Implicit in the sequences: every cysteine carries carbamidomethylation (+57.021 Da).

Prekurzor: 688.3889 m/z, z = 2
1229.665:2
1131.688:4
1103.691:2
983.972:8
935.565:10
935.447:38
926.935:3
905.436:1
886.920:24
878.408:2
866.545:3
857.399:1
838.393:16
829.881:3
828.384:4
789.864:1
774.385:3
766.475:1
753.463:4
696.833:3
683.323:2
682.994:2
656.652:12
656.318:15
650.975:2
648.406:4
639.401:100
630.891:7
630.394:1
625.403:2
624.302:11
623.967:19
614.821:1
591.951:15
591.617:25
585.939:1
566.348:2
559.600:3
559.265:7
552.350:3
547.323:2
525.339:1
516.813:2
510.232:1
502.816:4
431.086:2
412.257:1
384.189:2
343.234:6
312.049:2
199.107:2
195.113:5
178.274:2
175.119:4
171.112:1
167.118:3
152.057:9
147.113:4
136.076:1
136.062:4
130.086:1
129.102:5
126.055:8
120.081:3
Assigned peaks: y1+ +K (147.113); y3+ +PV (343.234); y4+ +S[Phospho] (510.232); b5+ (625.403); b6+ +Q (753.463); b7+ +L (866.545); b10+ +S[Phospho]PV (1229.665); y1-H2O+ (129.102); y1-NH3+ (130.086); y4-H3PO4+ (412.257); y5-H3PO4+ (525.339); y7-H3PO4+ (766.475); b8-H3PO4+ (935.565); b9-H3PO4++ (516.813); b10-H3PO4+ (1131.688); b10-H3PO4++ (566.348); p-H3PO4++ (639.401)
ID: RLELLQLS[Phospho]PVK
Assignment confidence: 99%
Alternative assignments: n/a
Modified residues: phosphorylation on S8; Formula: C59H107N16O19P; Calculated monoisotopic mass: 1374.7636 Da; Error: -0.3 ppm; Share of listed intensity explained: 34%; Measured neutral mass: 1374.763 Da

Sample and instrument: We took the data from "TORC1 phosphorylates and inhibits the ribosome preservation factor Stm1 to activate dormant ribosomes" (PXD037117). Species in the dataset: Saccharomyces cerevisiae and Homo sapiens. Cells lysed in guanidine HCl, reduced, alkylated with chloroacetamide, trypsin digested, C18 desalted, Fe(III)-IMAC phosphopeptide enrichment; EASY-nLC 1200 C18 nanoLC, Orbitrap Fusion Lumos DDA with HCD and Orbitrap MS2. Note that the instrument was Orbitrap Fusion Lumos.